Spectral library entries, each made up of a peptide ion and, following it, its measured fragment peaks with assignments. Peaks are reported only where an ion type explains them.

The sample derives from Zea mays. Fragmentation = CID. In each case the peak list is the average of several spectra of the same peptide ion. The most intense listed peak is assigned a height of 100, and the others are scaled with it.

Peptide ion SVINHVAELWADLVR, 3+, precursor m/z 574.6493
<pre>
365.185[47] = internal-INH
366.183[12] = internal-INH 13C
373.144[7] = internal-WAD
387.269[32] = y3
502.288[83] = y4
503.298[15] = y4 13C
534.270[10] = b5-17
551.278[23] = b5
556.307[11] = y5-17
650.354[46] = b6
702.861[9] = y12-18^2
711.866[7] = y12^2
712.367[9] = y12^2 13C
721.391[43] = b7
759.403[94] = y6
765.402[9] = b14-18^2
768.412[13] = y13^2
809.438[7] = y14-17^2
850.426[100] = b8
963.513[59] = b9
1001.527[19] = y8
1072.562[21] = y9
</pre>
Match probability: 0.99

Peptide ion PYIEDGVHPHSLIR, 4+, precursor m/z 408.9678
<pre>
233.127[16] = a2
261.125[9] = b2
288.196[17] = y2
302.097[7] = internal-EDG
401.278[14] = y3
406.186[7] = internal-YIE
421.731[6] = y7-17^2
430.246[7] = y7^2
488.310[23] = y4
503.252[7] = b4
565.807[9] = y10^2
625.367[21] = y5
705.384[18] = y6-17
722.419[100] = y6
859.482[16] = y7
</pre>
Match probability: 0.99

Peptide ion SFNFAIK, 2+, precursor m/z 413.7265
<pre>
207.108[26] = a2
260.190[9] = y2
331.228[7] = y3
333.149[33] = internal-NFA
349.143[4] = b3
446.228[12] = internal-NFAI
478.297[24] = y4
480.215[10] = internal-FNFA
575.308[23] = y5-17
592.334[100] = y5
722.382[5] = y6-17
739.402[28] = y6
</pre>
Match probability: 0.99

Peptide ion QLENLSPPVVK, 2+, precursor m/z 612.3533
<pre>
381.207[10] = internal-SPPV
442.295[8] = y4
468.199[25] = b4-17
539.346[100] = y5
581.283[27] = b5-17
603.337[69] = prec-18^2
626.378[98] = y6
739.462[17] = y7
853.500[29] = y8
</pre>
Match probability: 0.99

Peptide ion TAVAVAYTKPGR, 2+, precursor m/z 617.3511
<pre>
272.154[15] = b3
329.188[16] = y3
343.191[21] = b4
442.259[8] = b5
446.249[9] = y8^2
457.279[12] = y4
481.766[9] = y9^2
513.292[7] = b6
531.301[18] = y10^2
558.328[28] = y5
566.815[8] = y11^2
721.388[57] = y6
775.398[6] = y7-17
792.425[100] = y7
891.492[57] = y8
945.507[3] = y9-17
962.529[54] = y9
1061.593[6] = y10
</pre>
Match probability: 0.99

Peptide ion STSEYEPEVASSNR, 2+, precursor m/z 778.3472
<pre>
380.137[8] = internal-SEY
387.144[13] = b4-18
405.154[10] = b4
430.213[3] = y8^2
463.217[7] = y4
481.182[5] = internal-TSEY
509.187[6] = internal-SEYE
534.255[17] = y5
540.222[5] = a5
550.205[3] = b5-18
568.216[13] = b5
633.323[7] = y6
669.258[4] = a6
679.245[14] = b6-18
684.298[8] = y12^2
697.255[23] = b6
762.364[5] = y7
769.826[5] = prec-17^2
859.416[100] = y8
970.440[2] = y9-18
988.455[29] = y9
1022.415[5] = b9
1151.514[10] = y10
1280.560[3] = y11
</pre>
Match probability: 0.99